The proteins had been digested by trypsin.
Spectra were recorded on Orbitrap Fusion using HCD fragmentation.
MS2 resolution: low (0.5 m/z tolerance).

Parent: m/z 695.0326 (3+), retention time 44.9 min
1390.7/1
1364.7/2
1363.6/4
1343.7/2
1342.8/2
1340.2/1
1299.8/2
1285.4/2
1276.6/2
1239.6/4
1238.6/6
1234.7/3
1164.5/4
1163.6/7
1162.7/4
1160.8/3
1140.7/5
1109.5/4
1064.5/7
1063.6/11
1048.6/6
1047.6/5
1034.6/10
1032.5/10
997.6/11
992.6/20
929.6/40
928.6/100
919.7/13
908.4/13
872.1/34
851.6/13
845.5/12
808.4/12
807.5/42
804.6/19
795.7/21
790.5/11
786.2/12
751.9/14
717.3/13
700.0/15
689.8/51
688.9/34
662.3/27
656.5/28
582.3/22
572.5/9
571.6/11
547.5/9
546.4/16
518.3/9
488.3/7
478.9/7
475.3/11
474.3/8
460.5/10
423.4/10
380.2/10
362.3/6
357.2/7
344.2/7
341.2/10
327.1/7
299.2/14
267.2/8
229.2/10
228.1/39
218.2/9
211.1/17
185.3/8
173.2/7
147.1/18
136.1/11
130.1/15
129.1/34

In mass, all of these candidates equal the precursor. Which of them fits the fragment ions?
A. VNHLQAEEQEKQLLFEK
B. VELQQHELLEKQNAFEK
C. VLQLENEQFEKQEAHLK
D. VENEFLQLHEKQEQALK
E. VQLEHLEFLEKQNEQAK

Option E.

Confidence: almost certain
Fragment ions:
mz,ion
129.1,y1-18
147.1,y1
211.1,b2-17
218.2,y2
228.1,b2
341.2,b3
423.4,y7^2+
475.3,y4
478.9,y8-18^2+
546.4,b9-18^2+
662.3,y16^3+
688.9,prec-18^3+
717.3,y6
807.5,y13^2+
845.5,y7
872.1,y14^2+
919.7,y15-18^2+
928.6,y15^2+
992.6,y16^2+
1109.5,b9
1234.7,y10
1238.6,b10
1239.6,b10 iso1
1363.6,y11
1364.7,y11 iso1